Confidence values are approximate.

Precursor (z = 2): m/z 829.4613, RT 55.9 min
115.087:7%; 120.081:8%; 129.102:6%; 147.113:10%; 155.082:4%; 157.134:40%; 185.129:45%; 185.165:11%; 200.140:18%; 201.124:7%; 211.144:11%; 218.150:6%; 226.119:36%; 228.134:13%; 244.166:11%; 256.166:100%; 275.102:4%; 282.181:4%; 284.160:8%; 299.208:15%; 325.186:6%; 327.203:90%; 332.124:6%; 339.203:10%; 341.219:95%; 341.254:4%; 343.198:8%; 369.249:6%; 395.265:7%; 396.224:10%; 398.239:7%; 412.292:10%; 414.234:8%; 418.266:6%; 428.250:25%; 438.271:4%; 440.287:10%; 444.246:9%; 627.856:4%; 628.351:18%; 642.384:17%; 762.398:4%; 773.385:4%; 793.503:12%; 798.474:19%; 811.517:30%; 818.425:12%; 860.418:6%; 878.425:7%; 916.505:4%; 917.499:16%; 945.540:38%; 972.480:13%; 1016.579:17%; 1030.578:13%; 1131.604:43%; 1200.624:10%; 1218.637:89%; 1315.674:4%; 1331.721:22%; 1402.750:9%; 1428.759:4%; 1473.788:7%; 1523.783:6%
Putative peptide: AIAALSN[Deamidated]AFGVTLSPPK
Certainty: 99%
Calculated mass: 1656.9087 Da
Precursor mass error: -0.4 ppm
Backbone bonds with an ion: 13 of 16
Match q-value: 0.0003
From protein: aspartate kinase (lysC, P74569)
Position in protein: 408-424
Taxon: Synechocystis sp.
Observed mass: 1656.908 Da
Order not fixed by the main ion series: A1-I2, G10-V11, T12-L13
Peak annotations:
b3: 256.166
y3: 341.219
b4: 327.203
y12: 1218.637
b2: 185.129
y11: 1131.604
a2: 157.134
y9: 945.540
y4: 428.250
y13: 1331.721
y8: 798.474
y10: 1016.579
y6: 642.384
a4: 299.208
y2: 244.166
a5: 412.292
b5: 440.287
y1: 147.113
y12-H2O: 1200.624
y14: 1402.750
F immonium: 120.081
int. AALS: 343.198
y15: 1473.788
int. LS: 201.124
y1-H2O: 129.102
int. IAAL: 369.249

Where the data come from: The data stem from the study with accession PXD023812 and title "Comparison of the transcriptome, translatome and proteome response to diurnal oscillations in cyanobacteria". Organism of origin: Synechocystis sp. PCC 6803 substr. GT-I. Recorded for this sample: strain: PCC 6803 substrain GT-I; material: cells; medium: BG-11; setting: turbidostat photobioreactor, artificial day-night light regime, 7% CO2. Proteins were cut into peptides with trypsin. Instrument: Q Exactive HF (fragmentation by HCD).